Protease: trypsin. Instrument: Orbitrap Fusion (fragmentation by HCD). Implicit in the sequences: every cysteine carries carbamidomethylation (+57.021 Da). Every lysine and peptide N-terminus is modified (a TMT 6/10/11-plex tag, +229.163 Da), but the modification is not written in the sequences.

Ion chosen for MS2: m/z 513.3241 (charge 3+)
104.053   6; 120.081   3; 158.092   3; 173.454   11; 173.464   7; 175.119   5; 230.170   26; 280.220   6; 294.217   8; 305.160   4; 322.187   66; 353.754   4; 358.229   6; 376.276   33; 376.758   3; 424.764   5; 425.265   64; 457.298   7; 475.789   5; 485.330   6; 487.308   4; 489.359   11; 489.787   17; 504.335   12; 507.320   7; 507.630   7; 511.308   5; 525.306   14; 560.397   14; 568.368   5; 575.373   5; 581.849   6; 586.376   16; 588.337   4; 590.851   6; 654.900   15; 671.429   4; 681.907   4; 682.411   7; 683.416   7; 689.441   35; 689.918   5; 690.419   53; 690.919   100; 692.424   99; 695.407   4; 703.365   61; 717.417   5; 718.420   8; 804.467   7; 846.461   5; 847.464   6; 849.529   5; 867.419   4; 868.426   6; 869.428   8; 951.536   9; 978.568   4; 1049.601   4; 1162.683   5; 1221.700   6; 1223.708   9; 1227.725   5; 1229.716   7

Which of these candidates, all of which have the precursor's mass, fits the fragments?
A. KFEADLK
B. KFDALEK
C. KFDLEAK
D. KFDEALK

Answer: D

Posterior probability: 99%
Annotation:
- 376.276: y1+ +K
- 489.359: y2+ +L
- 560.397: y3+ +A
- 689.441: y4+ +E
- 804.467: y5+ +D
- 951.536: y6+ +F
- 294.217: b1++ +K
- 849.529: b3+ +FD
- 425.265: b3++
- 978.568: b4+ +E
- 489.787: b4++
- 1049.601: b5+ +A
- 525.306: b5++
- 1162.683: b6+ +L
- 581.849: b6++
- 671.429: y4-H2O+
- 507.320: prec-H2O+++
- 120.081: imm(F)
- 230.170: tag ion
Probable second peptide in the scan: IAATMENAQK (3+), giving b3+ 485.330, y2+ 504.335, y3+ 575.373, b4+ 586.376, b5+ 717.417, b6+ 846.461